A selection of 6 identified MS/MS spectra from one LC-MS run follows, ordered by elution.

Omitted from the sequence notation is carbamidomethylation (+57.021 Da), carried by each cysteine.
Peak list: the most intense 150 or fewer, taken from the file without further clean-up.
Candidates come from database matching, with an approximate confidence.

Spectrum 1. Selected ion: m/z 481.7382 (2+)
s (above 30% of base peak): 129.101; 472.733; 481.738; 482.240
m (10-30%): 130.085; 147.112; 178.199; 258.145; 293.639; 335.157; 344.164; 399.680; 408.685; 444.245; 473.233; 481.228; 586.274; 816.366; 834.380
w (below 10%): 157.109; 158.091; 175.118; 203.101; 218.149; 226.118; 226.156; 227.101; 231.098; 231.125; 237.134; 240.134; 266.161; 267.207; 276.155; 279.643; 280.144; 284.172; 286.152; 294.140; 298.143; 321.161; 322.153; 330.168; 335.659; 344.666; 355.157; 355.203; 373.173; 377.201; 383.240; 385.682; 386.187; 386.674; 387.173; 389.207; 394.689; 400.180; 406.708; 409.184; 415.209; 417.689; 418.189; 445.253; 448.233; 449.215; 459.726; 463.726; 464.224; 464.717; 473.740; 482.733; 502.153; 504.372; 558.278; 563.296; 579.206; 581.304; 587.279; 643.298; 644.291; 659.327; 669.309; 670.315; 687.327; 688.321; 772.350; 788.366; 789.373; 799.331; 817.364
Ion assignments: p^2+ = 481.738, p^2+ M+1 = 482.240, y1-H2O = 129.101, p-H2O^2+ = 472.733, b4 = 586.274, y1 = 147.112, p-H2O^2+ M+1 = 473.233, b6^2+ = 408.685, b5-H2O^2+ = 335.157, b6 = 816.366, b5^2+ = 344.164, y1-NH3 = 130.085, y2-H2O = 258.145, b6-H2O^2+ = 399.680, b4^2+ = 293.639, y2 = 276.155, y6-H2O = 788.366, a4 = 558.278, b5^2+ M+1 = 344.666, y3 = 377.201, b6^2+ M+1 = 409.184, b5 = 687.327, b6 M+1 = 817.364, b6-H2O^2+ M+1 = 400.180, b3 = 449.215, b4 M+1 = 587.279, a5 = 659.327, b2 = 286.152, b4^2+ M+1 = 294.140, b5-H2O = 669.309, b5-H2O^2+ M+1 = 335.659, y6-H2O^2+ = 394.689, y6-H2O M+1 = 789.373, b6-NH3 = 799.331, b5-H2O M+1 = 670.315, int. TE = 231.098, int. TE-CO = 203.101
Matches:
1. REYHTEK	95%
Chemical formula: C41H63N13O14
Intensity explained: 65%
Bonds covered: 5 of 6
From protein: Fibrinogen alpha chain (FGA, P02671)
Protein's organism: Homo sapiens

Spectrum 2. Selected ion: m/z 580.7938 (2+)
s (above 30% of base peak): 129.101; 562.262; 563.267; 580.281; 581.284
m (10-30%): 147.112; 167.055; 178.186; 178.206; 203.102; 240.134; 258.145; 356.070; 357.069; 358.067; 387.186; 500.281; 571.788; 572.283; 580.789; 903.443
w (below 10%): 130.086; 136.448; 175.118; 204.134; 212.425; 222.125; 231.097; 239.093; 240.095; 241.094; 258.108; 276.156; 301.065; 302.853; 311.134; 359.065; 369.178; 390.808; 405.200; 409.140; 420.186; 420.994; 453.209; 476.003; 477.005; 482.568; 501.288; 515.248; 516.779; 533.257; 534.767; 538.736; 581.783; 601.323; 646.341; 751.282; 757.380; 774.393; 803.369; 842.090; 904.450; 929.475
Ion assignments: y1-H2O = 129.101, y7 = 903.443, p-H2O^2+ = 571.788, p^2+ = 580.789, b2-H2O = 240.134, p-NH3^2+ = 572.283, y1 = 147.112, b2 = 258.145, b3 = 387.186, y7 M+1 = 904.450, y6-NH3 = 757.380, y2 = 276.156, y5 = 646.341, y4 = 533.257, y1-NH3 = 130.086, y6 = 774.393, y3 = 405.200, b4 = 515.248, b3-H2O = 369.178
Matches:
1. EKEQLQEEK	99%
Chemical formula: C48H81N13O20
Intensity explained: 28%
Bonds covered: 7 of 8
From protein: Calcium-binding and coiled-coil domain-containing protein 1 (CALCOCO1, Q9P1Z2)
Protein's organism: Homo sapiens

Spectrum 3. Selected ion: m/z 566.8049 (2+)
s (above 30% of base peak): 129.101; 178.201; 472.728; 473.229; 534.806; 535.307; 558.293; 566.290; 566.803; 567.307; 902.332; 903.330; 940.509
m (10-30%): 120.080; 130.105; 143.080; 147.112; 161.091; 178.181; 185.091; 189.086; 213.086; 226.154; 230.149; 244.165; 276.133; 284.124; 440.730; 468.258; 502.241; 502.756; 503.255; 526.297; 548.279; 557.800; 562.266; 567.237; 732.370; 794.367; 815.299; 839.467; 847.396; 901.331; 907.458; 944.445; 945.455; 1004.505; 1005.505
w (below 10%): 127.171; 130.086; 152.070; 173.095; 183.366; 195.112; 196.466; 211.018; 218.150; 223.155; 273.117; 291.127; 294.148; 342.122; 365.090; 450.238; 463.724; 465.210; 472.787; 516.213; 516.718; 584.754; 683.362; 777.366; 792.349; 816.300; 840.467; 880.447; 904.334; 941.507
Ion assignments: p^2+ = 566.803, y1-H2O = 129.101, p-CH4SO^2+ = 534.806, p^2+ M+1 = 567.307, y9-CH4SO = 940.509, p-CH4SO^2+ M+1 = 535.307, p-NH3^2+ = 558.293, y2-CH4SO = 230.149, y1 = 147.112, b8 = 839.467, y9 M+1 = 1005.505, y9 = 1004.505, y7 = 794.367, y9^2+ = 502.756, b2 = 226.154, y8 = 907.458, p-H2O^2+ = 557.800, y1-H2O M+1 = 130.105, y1-NH3 = 130.086, y9-CH4SO M+1 = 941.507, y4 = 450.238, b8 M+1 = 840.467, y2 = 294.148, b6 = 683.362
Matches:
1. KPLNTEGVM[Oxidation]K	99%
Chemical formula: C48H85N13O16S
Intensity explained: 40%
Bonds covered: 6 of 9
From protein: Coagulation factor XIII A chain (F13A1, P00488)
Protein's organism: Homo sapiens

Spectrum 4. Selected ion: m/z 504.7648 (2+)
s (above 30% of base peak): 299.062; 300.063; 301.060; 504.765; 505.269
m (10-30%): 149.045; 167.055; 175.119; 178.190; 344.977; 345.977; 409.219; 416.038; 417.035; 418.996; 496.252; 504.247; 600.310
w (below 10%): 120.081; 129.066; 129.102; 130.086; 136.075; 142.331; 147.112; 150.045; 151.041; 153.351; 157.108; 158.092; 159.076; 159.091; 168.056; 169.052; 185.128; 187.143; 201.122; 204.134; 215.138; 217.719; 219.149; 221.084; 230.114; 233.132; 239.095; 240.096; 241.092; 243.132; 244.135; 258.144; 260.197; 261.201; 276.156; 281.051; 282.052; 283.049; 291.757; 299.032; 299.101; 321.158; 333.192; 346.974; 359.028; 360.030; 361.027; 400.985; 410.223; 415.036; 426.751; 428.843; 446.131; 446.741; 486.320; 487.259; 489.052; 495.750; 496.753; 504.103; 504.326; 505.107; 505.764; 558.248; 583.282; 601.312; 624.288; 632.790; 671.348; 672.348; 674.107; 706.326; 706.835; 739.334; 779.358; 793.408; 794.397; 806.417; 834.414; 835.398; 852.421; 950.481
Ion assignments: p^2+ M+1 = 505.269, p^2+ = 504.765, p-NH3^2+ = 496.252, y1 = 175.119, y3 = 409.219, b5 = 600.310, p-NH3^2+ M+1 = 496.753, Imm-Y = 136.075, b6 = 671.348, b7 = 834.414, b5 M+1 = 601.312, y1-NH3 = 158.092, y7 = 852.421, a7 = 806.417, y6 = 739.334, y7-NH3 = 835.398, y1-H2O = 157.108, b5-NH3 = 583.282, b6 M+1 = 672.348, y2-NH3 = 321.158, y3 M+1 = 410.223
Matches:
1. RLSQDAYR	95%
Chemical formula: C42H69N15O14
Intensity explained: 36%
Bonds covered: 5 of 7

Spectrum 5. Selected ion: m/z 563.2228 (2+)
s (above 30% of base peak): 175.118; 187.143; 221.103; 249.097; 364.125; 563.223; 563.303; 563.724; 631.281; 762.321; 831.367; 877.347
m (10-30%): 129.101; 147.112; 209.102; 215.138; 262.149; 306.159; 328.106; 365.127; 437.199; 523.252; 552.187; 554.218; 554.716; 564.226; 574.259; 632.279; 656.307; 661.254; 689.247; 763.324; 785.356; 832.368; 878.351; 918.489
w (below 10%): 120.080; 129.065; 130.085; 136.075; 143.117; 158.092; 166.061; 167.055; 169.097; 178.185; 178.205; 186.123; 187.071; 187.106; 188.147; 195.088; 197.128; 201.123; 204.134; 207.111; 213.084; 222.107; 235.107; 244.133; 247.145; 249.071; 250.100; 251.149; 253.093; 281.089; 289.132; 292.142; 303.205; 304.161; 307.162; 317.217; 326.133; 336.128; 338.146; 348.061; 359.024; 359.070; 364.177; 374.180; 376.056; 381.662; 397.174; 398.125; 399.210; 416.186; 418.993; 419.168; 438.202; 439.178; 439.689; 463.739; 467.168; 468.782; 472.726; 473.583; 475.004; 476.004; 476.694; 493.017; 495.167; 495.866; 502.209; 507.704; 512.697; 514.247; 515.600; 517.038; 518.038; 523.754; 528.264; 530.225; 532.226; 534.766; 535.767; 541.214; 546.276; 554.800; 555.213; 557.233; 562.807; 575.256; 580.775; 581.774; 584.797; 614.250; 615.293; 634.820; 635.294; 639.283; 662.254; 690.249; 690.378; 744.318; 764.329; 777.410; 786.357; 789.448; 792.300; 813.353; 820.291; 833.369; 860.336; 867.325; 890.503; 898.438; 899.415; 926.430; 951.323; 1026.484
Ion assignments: b3 = 364.125, y5 = 631.281, p^2+ = 563.223, b2 = 249.097, y7 = 877.347, y6 = 762.321, p^2+ M+1 = 563.724, a2 = 221.103, y1 = 175.118, y3 = 437.199, y4 = 574.259, p-H2O^2+ = 554.218, y6 M+1 = 763.324, y7 M+1 = 878.351, y2 = 306.159, b6 = 689.247, p^2+ M+2 = 564.226, y5 M+1 = 632.279, b3 M+1 = 365.127, b5 = 552.187, a6 = 661.254, p-H2O^2+ M+1 = 554.716, b4 = 495.167, b7 = 820.291, y7^2+ = 439.178, b6 M+1 = 690.249, b2 M+1 = 250.100, a6 M+1 = 662.254, y3 M+1 = 438.202, y8^2+ = 507.704, y6^2+ = 381.662, p-H2O^2+ M+2 = 555.213, a4 = 467.168, y4-NH3 = 557.233, a3 = 336.128, y2 M+1 = 307.162, a2 M+1 = 222.107, y5-NH3 = 614.250, y1-NH3 = 158.092, y2-NH3 = 289.132, y6 M+2 = 764.329, b8 = 951.323, int. GH = 195.088, int. HD = 253.093
Matches:
1. [Gln->pyro-Glu]-QHDMGHMMR	99%
Chemical formula: C44H68N16O13S3
Intensity explained: 52%
Bonds covered: 8 of 8
From protein: Fibronectin (FN1, P02751)
Protein's organism: Homo sapiens

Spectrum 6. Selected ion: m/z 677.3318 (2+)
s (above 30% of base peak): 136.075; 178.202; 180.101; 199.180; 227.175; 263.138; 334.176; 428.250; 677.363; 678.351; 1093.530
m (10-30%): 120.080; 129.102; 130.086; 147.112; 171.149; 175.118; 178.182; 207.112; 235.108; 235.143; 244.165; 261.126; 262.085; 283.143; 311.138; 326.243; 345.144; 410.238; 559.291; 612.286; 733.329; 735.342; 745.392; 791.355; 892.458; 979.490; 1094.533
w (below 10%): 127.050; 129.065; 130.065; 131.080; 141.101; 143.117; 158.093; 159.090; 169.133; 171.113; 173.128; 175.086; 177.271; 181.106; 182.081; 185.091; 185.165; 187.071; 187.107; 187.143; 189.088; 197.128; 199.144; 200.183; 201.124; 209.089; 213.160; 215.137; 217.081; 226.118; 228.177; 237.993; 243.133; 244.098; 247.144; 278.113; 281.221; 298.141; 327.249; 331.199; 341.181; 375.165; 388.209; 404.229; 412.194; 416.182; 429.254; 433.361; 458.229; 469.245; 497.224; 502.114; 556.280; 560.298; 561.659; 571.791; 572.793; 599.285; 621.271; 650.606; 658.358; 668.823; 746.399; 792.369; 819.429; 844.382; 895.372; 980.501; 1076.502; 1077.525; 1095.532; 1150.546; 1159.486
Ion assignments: int. FSV = 334.176, y4 = 428.250, y10 = 1093.530, y2 = 244.165, y1-H2O = 129.102, y1 = 147.112, b2 = 261.126, y10 M+1 = 1094.533, Imm-F = 120.080, y7 = 745.392, y8 = 892.458, y5 = 559.291, y4-H2O = 410.238, y9 = 979.490, y1-NH3 = 130.086, y10 M+2 = 1095.532, b2-CH4SO = 197.128, y6 = 658.358, y9 M+1 = 980.501, y5 M+1 = 560.298, p-NH3^2+ = 668.823, y4 M+1 = 429.254, y7 M+1 = 746.399, y3 = 331.199, y10-NH3 = 1076.502, b3 = 375.165
Matches:
1. IM[Oxidation]NSFSVMPSPK	99%
Chemical formula: C59H96N14O18S2
Intensity explained: 28%
Bonds covered: 10 of 11
From protein: Tubulin beta-1 chain (TUBB1, Q9H4B7)
Protein's organism: Homo sapiens

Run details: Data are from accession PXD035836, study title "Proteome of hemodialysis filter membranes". In terms of species, the sample is from Homo sapiens. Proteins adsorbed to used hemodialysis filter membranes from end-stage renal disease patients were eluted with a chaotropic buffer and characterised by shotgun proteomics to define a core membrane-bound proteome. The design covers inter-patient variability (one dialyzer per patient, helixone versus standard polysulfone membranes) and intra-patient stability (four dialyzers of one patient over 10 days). Conditions of this sample: material: hemodialysis membrane eluate; clinical group: end stage renal disease; treatment: hemodialysis; extract: chaotropic buffer elution; method: Orbitrap Fusion Lumos. Proteolysis was carried out with trypsin. For these spectra the fragmentation method was HCD.